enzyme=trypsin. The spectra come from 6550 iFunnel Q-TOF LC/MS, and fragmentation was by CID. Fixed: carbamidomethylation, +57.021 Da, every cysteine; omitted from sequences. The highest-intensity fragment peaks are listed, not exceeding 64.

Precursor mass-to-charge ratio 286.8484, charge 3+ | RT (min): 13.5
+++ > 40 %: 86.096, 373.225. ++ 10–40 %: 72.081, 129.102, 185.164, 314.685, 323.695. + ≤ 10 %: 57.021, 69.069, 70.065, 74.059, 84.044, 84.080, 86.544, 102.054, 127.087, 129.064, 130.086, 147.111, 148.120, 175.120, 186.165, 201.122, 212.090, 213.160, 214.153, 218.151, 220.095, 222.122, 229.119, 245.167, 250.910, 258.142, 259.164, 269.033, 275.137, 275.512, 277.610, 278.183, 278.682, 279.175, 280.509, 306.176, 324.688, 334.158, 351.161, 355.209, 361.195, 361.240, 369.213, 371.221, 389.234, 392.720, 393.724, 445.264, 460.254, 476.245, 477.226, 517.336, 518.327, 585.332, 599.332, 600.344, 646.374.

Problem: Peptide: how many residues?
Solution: Its length is 7 residues.

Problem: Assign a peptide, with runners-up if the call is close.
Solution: IVEKLEK - fairly confident, 95%

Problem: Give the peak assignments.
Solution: y1 (147.111); y1(2+) (74.059); y3 (389.234); y4 (517.336); y5 (646.374); y5(2+) (323.695); y6(2+) (373.225); b2 (213.160); y1-18 (129.102); y1-17 (130.086); y2-18 (258.142); y5-18(2+) (314.685); a2 (185.164); int VE-28 (201.122); int VE (229.119); imm. V (72.081); imm. E-18 (84.044); imm. K-17 (84.080); imm. L/I (86.096); imm. E (102.054)

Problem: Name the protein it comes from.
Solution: Trifunctional enzyme subunit alpha, mitochondrial (HADHA, P40939), residues 126 to 132 (shared; other genes: 2).

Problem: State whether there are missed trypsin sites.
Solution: Uncut after K4; total 1.

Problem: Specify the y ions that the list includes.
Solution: y1, y3, y4, y5 and y6.

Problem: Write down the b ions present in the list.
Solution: b2.